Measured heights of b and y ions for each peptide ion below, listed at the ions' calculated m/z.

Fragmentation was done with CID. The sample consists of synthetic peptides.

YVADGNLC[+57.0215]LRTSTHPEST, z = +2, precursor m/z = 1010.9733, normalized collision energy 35
[1758.807, 2] = y16, [1687.770, 2] = y15, [1588.754, 100] = b14, [1572.744, 5] = y14, [1515.722, 1] = y13, [1451.695, 18] = b13, [1401.679, 7] = y12, [1350.647, 6] = b12, [1288.595, 16] = y11, [1263.615, 6] = b11
[1162.567, 12] = b10, [1128.564, 10] = y10, [1015.480, 1] = y9, [951.444, 19] = b17^2, [929.442, 5] = y17^2, [907.928, 58] = b16^2, [893.382, 6] = b8, [879.907, 26] = y16^2, [859.379, 8] = y8, [844.389, 9] = y15^2
[843.407, 8] = b15^2, [794.880, 23] = b14^2, [786.875, 94] = y14^2, [758.365, 6] = y13^2, [758.332, 6] = y7, [733.352, 4] = b7, [726.351, 1] = b13^2, [701.343, 3] = y12^2, [671.299, 4] = y6, [644.801, 1] = y11^2
[632.311, 1] = b11^2, [620.267, 3] = b6, [570.252, 2] = y5, [508.244, 1] = y9^2, [506.225, 1] = b5, [449.203, 2] = b4, [433.193, 36] = y4, [336.140, 1] = y3, [334.176, 1] = b3

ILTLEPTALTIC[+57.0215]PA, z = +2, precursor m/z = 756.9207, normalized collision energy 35
[1399.750, 1] = y13, [1326.734, 97] = b12, [1286.666, 1] = y12, [1185.618, 3] = y11, [1166.703, 68] = b11, [1072.534, 9] = y10, [1053.619, 16] = b10, [952.571, 100] = b9, [943.492, 97] = y9, [846.439, 1] = y8
[839.487, 35] = b8, [768.450, 3] = b7, [745.391, 8] = y7, [674.354, 36] = y6, [667.403, 4] = b6, [570.350, 46] = b5, [561.270, 68] = y5, [460.222, 6] = y4, [441.307, 2] = b4, [347.138, 71] = y3
[328.223, 2] = b3, [227.175, 1] = b2

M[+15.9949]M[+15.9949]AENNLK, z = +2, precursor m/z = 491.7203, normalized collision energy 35
[836.328, 15] = b7, [835.398, 16] = y7, [723.244, 9] = b6, [688.362, 100] = y6, [617.325, 47] = y5, [609.201, 5] = b5, [418.203, 11] = y7^2, [374.240, 7] = y3, [366.115, 9] = b3, [295.078, 36] = b2
[260.197, 10] = y2, [147.113, 4] = y1

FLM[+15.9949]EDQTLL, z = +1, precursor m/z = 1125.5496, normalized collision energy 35
[994.455, 100] = b8, [978.481, 1] = y8, [881.371, 28] = b7, [865.397, 6] = y7, [780.323, 14] = b6, [718.362, 2] = y6, [652.265, 9] = b5, [589.319, 1] = y5, [537.238, 3] = b4, [474.292, 2] = y4
[408.195, 2] = b3, [346.234, 1] = y3